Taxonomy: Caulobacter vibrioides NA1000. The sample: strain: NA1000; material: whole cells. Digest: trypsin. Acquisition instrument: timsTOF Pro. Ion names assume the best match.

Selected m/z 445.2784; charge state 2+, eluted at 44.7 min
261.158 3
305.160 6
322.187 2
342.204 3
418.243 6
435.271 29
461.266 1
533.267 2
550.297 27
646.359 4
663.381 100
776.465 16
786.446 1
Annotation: 322.187 y_2 +FR, 435.271 y_3 +L, 550.297 y_4 +D, 663.381 y_5 +L, 776.465 y_6 +I, 305.160 y_2-NH3, 418.243 y_3-NH3, 533.267 y_4-NH3, 646.359 y_5-NH3, 261.158 internal LF, 342.204 internal ILD
Match: LILDLFR (99%)
PTMs: none
Intensity explained: 99%
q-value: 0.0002
Species: Caulobacter vibrioides
Measured neutral mass: 888.542 Da